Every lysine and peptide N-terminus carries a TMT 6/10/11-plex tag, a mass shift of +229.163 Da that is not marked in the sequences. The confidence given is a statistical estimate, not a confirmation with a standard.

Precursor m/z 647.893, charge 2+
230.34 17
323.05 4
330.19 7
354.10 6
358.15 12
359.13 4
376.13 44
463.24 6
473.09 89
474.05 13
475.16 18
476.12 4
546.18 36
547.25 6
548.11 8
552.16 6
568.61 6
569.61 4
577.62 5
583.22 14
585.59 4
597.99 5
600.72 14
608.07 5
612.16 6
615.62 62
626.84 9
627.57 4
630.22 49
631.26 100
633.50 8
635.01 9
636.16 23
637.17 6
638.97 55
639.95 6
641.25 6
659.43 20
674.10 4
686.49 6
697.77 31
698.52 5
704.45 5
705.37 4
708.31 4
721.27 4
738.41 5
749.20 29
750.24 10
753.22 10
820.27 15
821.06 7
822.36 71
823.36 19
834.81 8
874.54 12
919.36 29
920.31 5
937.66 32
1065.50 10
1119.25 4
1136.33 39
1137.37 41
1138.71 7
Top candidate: QDYIAVK
Posterior probability: 0.99
Also possible: none found
PTMs: only the fixed ones
Molecular formula: C54[13C]8H101N11[15N]2O16
Bonds covered: 5 of 6
Measured neutral mass: 1293.771 Da
Peak identities:
230.34 17 none
323.05 4 none
330.19 7 none
354.10 6 none
358.15 12 b1 or y1-H2O
359.13 4 none
376.13 44 y1
463.24 6 none
473.09 89 b2
474.05 13 b2 M+1
475.16 18 y2
476.12 4 y2 M+1
546.18 36 y3
547.25 6 y3 M+1
548.11 8 none
552.16 6 none
568.61 6 none
569.61 4 none
577.62 5 none
583.22 14 none
585.59 4 none
597.99 5 none
600.72 14 none
608.07 5 none
612.16 6 none
615.62 62 none
626.84 9 none
627.57 4 none
630.22 49 none
631.26 100 none
633.50 8 none
635.01 9 none
636.16 23 b3
637.17 6 b3 M+1
638.97 55 parent-H2O^2+
639.95 6 none
641.25 6 none
659.43 20 y4
674.10 4 none
686.49 6 none
697.77 31 none
698.52 5 none
704.45 5 none
705.37 4 none
708.31 4 none
721.27 4 a4
738.41 5 none
749.20 29 b4
750.24 10 b4 M+1
753.22 10 none
820.27 15 b5
821.06 7 none
822.36 71 y5
823.36 19 y5 M+1
834.81 8 none
874.54 12 none
919.36 29 b6
920.31 5 none
937.66 32 none
1065.50 10 none
1119.25 4 none
1136.33 39 none
1137.37 41 none
1138.71 7 none

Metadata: Source species: Homo sapiens. Experimental condition: strain: WM3918; material: melanoma cells; genotype: CRKL overexpression; extract: anti-V5 immunoprecipitation; multiplexed groups: V5-tagged CRKL bait (6 replicates) and untagged CRKL control (5 replicates). Proteins were cut into peptides with trypsin. Acquisition details: instrument Orbitrap Fusion Lumos, fragmentation CID. The fragment scans are low resolution (about ±0.5 m/z).